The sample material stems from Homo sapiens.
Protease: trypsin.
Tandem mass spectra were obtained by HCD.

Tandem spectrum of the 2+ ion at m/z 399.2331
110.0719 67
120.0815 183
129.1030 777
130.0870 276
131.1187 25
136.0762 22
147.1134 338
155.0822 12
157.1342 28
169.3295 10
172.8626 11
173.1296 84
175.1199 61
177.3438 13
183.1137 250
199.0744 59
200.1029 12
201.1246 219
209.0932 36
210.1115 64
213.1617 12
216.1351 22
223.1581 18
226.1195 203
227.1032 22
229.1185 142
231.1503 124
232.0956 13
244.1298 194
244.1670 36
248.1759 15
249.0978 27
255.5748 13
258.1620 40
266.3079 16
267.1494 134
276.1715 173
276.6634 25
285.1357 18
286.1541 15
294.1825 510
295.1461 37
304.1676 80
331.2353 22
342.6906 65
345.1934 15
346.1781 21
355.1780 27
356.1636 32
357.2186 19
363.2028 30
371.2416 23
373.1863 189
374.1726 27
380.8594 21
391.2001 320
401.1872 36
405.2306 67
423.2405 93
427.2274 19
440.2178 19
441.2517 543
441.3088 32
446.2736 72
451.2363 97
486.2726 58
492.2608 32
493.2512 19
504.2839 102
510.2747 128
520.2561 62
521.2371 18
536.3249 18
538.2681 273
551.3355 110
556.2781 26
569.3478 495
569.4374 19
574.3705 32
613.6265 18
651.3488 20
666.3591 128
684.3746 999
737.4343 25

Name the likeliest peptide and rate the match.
{"IDKFFK": "very strong, 98%"}

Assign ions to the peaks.
y1 (147.1134), y2 (294.1825), y3 (441.2517), y4 (569.3478), y5 (684.3746), y5++ (342.6906), b2 (229.1185), b3 (357.2186), b4 (504.2839), b5 (651.3488), y1-H2O (129.1030), y1-NH3 (130.0870), y2-H2O (276.1715), y3-H2O (423.2405), y4-H2O (551.3355), y4-NH3++ (276.6634), y5-H2O (666.3591), b4-H2O (486.2726), b4-NH3++ (244.1298), a2 (201.1246), internal FF-CO (267.1494), internal FF (295.1461), internal DKF (391.2001), internal DKFF (538.2681), F immonium (120.0815)

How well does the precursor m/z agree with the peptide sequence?
The theoretical m/z is 399.2314, which gives an error of +4.2 ppm.

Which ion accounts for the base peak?
The signal at m/z 684.3746 corresponds to y5, namely the last 5 residues (DKFFK), charge 1+.